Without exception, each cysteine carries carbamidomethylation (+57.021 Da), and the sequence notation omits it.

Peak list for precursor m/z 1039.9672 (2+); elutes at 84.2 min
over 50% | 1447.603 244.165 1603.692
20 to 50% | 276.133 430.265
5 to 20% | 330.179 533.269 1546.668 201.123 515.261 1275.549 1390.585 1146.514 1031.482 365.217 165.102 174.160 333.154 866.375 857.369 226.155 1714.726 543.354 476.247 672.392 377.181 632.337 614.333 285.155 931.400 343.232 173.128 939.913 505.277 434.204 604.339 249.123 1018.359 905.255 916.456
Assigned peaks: y2 244.165, y3 343.232, y4 430.265, y5 543.354, y6 672.392, y8 916.456, y9 1031.482, y10 1146.514, y11 1275.549, y12 1390.585, y13 1447.603, y14 1546.668, y15 1603.692, y16++ 866.375, y17++ 939.913, b2 201.123, b4 476.247, b5 533.269, b6 632.337, y2-H2O 226.155, y16-NH3 1714.726, y16-H2O++ 857.369, y17-NH3++ 931.400, b3-H2O 330.179, b5-H2O 515.261, b6-H2O 614.333, a2 173.128, a5 505.277, a6 604.339, int TF 249.123, int FQ 276.133, int QGV 285.155, int FQG 333.154, int TFQ 377.181, int TFQG 434.204
Potential peptides:
1) VTFQGVGDEDDEDEISVPK: 0.99
Modifications: none
Chemical formula: C88H135N21O37
Share of listed intensity explained: 93%
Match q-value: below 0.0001
Measured neutral mass: 2077.920 Da
Residues whose order the peaks leave open: V1-T2, E12-D13, P18-K19

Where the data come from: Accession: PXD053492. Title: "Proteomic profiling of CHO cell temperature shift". The sample was obtained from Cricetulus griseus. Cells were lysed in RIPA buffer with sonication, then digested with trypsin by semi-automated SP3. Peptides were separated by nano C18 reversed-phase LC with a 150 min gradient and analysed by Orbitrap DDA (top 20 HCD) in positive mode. Peptides were produced with trypsin as the protease. Mass spectrometer Orbitrap Eclipse, fragmentation HCD.